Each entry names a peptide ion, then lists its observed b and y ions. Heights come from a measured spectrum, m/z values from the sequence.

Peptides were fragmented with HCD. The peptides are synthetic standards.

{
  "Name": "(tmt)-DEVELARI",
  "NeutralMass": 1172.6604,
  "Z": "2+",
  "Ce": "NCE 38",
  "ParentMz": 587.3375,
  "peak_list": [[132.102, 87, "y1"], [288.203, 43, "y2"], [345.197, 348, "b1"], [359.240, 261, "y3"], [472.324, 304, "y4"], [474.240, 391, "b2"], [521.790, 434, "b7 2+"], [573.308, 391, "b3"], [601.367, 43, "y5"], [700.435, 130, "y6"], [702.351, 999, "b4"], [815.435, 391, "b5"], [829.478, 217, "y7"], [886.472, 217, "b6"]]
}

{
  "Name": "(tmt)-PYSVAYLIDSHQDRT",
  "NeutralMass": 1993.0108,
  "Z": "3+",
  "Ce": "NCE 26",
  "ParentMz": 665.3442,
  "peak_list": [[120.066, 10, "y1"], [276.167, 240, "y2"], [328.659, 190, "y5 2+"], [372.175, 509, "y6 2+"], [391.194, 130, "y3"], [429.689, 290, "y7 2+"], [486.231, 450, "y8 2+"], [490.286, 40, "b2"], [519.252, 310, "y4"], [542.773, 250, "y9 2+"], [577.318, 140, "b3"], [624.304, 190, "y10 2+"], [656.311, 300, "y5"], [659.823, 60, "y11 2+"], [676.387, 350, "b4"], [738.390, 60, "b11 2+"], [743.343, 460, "y6"], [747.424, 999, "b5"], [802.420, 90, "b12 2+"], [858.370, 939, "y7"], [859.933, 120, "b13 2+"], [910.487, 849, "b6"], [971.454, 569, "y8"], [1023.571, 440, "b7"], [1084.538, 140, "y9"], [1136.655, 50, "b8"], [1247.601, 50, "y10"], [1251.682, 90, "b9"], [1338.714, 40, "b10"]]
}

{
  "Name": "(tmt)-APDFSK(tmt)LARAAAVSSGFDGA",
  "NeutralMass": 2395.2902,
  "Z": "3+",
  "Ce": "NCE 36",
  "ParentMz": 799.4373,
  "peak_list": [[147.076, 200, "y2"], [262.103, 777, "y3"], [301.207, 688, "b1"], [409.172, 200, "y4"], [466.193, 44, "y5"], [513.287, 688, "b3"], [552.826, 67, "b6 2+"], [609.368, 155, "b7 2+"], [644.887, 67, "b8 2+"], [722.937, 89, "b9 2+"], [758.456, 67, "b10 2+"], [793.975, 133, "b11 2+"], [829.493, 400, "b12 2+"], [879.027, 333, "b13 2+"], [922.543, 266, "b14 2+"], [942.512, 222, "y17 2+"], [966.059, 355, "b15 2+"], [994.570, 999, "b16 2+"], [1048.552, 400, "y19 2+"], [1068.104, 266, "b17 2+"]]
}

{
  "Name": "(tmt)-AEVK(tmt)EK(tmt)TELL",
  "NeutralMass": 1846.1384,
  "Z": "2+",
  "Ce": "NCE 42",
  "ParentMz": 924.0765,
  "peak_list": [[132.102, 30, "y1"], [245.186, 20, "y2"], [301.207, 509, "b1"], [430.250, 999, "b2"], [508.313, 80, "b5 2+"], [529.318, 310, "b3"], [659.921, 20, "y7 2+"], [686.942, 160, "b6 2+"], [709.455, 50, "y8 2+"], [737.466, 130, "b7 2+"], [773.976, 20, "y9 2+"], [801.987, 400, "b8 2+"], [832.534, 230, "y5"], [858.529, 170, "b9 2+"], [886.576, 320, "b4"], [961.577, 140, "y6"], [1015.619, 270, "b5"], [1318.835, 100, "y7"], [1546.946, 30, "y9"]]
}

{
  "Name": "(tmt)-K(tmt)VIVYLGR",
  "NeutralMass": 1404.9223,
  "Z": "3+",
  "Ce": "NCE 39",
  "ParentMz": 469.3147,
  "peak_list": [[175.119, 490, "y1"], [232.140, 60, "y2"], [294.218, 390, "b1 2+"], [343.752, 480, "b2 2+"], [345.224, 90, "y3"], [400.294, 749, "b3 2+"], [449.828, 999, "b4 2+"], [508.288, 190, "y4"], [531.360, 689, "b5 2+"], [587.428, 40, "b1"], [587.902, 120, "b6 2+"], [607.356, 300, "y5"], [616.413, 130, "b7 2+"], [686.497, 20, "b2"], [720.440, 180, "y6"], [799.581, 20, "b3"], [819.509, 160, "y7"], [898.649, 30, "b4"], [1061.712, 20, "b5"]]
}

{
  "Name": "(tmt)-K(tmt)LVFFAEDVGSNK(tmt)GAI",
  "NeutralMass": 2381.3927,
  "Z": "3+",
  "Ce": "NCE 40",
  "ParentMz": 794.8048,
  "peak_list": [[132.102, 30, "y1"], [203.139, 10, "y2"], [294.218, 220, "b1 2+"], [350.760, 539, "b2 2+"], [400.294, 999, "b3 2+"], [473.828, 909, "b4 2+"], [547.362, 599, "b5 2+"], [582.881, 310, "b6 2+"], [587.428, 190, "b1"], [617.418, 140, "y4"], [647.402, 220, "b7 2+"], [700.512, 150, "b2"], [704.916, 869, "b8 2+"], [731.461, 120, "y5"], [754.450, 40, "b9 2+"], [782.961, 30, "b10 2+"], [799.581, 160, "b3"], [818.493, 120, "y6"], [826.477, 10, "b11 2+"], [875.515, 350, "y7"], [946.649, 110, "b4"], [974.583, 130, "y8"], [1089.610, 80, "y9"], [1093.717, 50, "b5"], [1164.755, 30, "b6"], [1218.653, 40, "y10"], [1289.690, 40, "y11"], [1293.797, 20, "b7"], [1408.824, 50, "b8"], [1436.758, 10, "y12"]]
}

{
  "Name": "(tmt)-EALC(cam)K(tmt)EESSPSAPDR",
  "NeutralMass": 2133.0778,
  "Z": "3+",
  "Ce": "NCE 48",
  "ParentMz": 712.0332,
  "peak_list": [[175.119, 999, "y1"], [290.146, 30, "y2"], [359.213, 559, "b1"], [387.199, 180, "y3"], [430.250, 430, "b2"], [458.236, 80, "y4"], [530.815, 50, "b5 2+"], [543.334, 180, "b3"], [545.268, 30, "y5"], [595.336, 50, "b6 2+"], [642.321, 120, "y6"], [659.857, 70, "b7 2+"], [703.365, 120, "b4"], [729.353, 40, "y7"], [746.890, 10, "b9 2+"], [816.385, 70, "y8"], [945.427, 30, "y9"], [1074.470, 20, "y10"]]
}

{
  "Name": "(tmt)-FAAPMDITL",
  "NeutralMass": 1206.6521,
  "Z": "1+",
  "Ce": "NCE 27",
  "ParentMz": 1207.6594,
  "peak_list": [[377.239, 160, "b1"], [448.276, 300, "b2"], [519.313, 999, "b3"], [616.366, 30, "b4"], [689.354, 220, "y6"], [747.406, 120, "b5"], [760.391, 60, "y7"], [831.428, 30, "y8"], [862.433, 919, "b6"], [975.517, 430, "b7"], [1076.565, 260, "b8"]]
}

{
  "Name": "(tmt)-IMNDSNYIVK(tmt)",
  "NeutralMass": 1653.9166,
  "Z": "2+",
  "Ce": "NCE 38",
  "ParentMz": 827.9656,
  "peak_list": [[343.254, 629, "b1"], [376.276, 999, "y1"], [474.295, 250, "b2"], [475.344, 549, "y2"], [588.338, 160, "b3"], [588.428, 220, "y3"], [703.365, 629, "b4"], [751.492, 160, "y4"], [790.397, 140, "b5"], [865.534, 70, "y5"], [904.440, 410, "b6"], [952.567, 220, "y6"], [1067.503, 330, "b7"], [1180.587, 190, "b8"], [1279.655, 120, "b9"], [1312.677, 150, "y9"]]
}

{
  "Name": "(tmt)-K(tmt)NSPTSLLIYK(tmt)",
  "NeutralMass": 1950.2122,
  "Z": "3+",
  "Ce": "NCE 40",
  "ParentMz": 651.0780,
  "peak_list": [[294.218, 40, "b1 2+"], [351.239, 110, "b2 2+"], [376.276, 410, "y1"], [394.755, 250, "b3 2+"], [443.282, 20, "b4 2+"], [493.805, 360, "b5 2+"], [537.321, 999, "b6 2+"], [539.339, 869, "y2"], [587.428, 60, "b1"], [593.863, 629, "b7 2+"], [650.405, 360, "b8 2+"], [652.423, 519, "y3"], [701.471, 70, "b2"], [706.948, 70, "b9 2+"], [765.507, 310, "y4"], [788.503, 80, "b3"], [878.591, 70, "y5"], [965.623, 90, "y6"], [986.604, 40, "b5"], [1066.671, 40, "y7"], [1073.635, 100, "b6"], [1163.724, 70, "y8"], [1186.720, 100, "b7"], [1250.756, 10, "y9"], [1299.804, 70, "b8"], [1364.799, 20, "y10"], [1412.888, 20, "b9"]]
}

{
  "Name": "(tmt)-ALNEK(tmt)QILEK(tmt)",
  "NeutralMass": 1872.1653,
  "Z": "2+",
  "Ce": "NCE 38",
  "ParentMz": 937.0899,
  "peak_list": [[301.207, 679, "b1"], [376.276, 999, "y1"], [414.291, 440, "b2"], [505.318, 519, "y2"], [507.821, 40, "b5 2+"], [528.334, 320, "b3"], [571.850, 320, "b6 2+"], [608.905, 280, "y6 2+"], [618.402, 519, "y3"], [628.392, 280, "b7 2+"], [657.377, 360, "b4"], [673.426, 120, "y7 2+"], [684.934, 200, "b8 2+"], [730.448, 200, "y8 2+"], [731.486, 320, "y4"], [749.456, 160, "b9 2+"], [786.990, 280, "y9 2+"], [859.545, 400, "y5"], [1014.635, 280, "b5"], [1142.693, 480, "b6"], [1216.803, 160, "y6"], [1255.777, 280, "b7"], [1345.846, 80, "y7"], [1368.861, 200, "b8"], [1459.888, 120, "y8"], [1497.904, 240, "b9"], [1572.973, 80, "y9"]]
}

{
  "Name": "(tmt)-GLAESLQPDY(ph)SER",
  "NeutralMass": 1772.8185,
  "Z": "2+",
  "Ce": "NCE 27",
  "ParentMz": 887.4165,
  "peak_list": [[175.119, 420, "y1"], [287.192, 100, "b1"], [304.162, 60, "y2"], [391.194, 60, "y3"], [400.276, 240, "b2"], [471.313, 220, "b3"], [600.355, 380, "b4"], [634.223, 729, "y4"], [687.387, 190, "b5"], [800.472, 320, "b6"], [846.303, 869, "y6"], [928.530, 999, "b7"], [974.362, 100, "y7"], [1087.446, 80, "y8"], [1140.610, 430, "b9"], [1174.478, 250, "y9"], [1303.520, 80, "y10"], [1374.557, 110, "y11"], [1487.641, 40, "y12"], [1599.714, 110, "b12"]]
}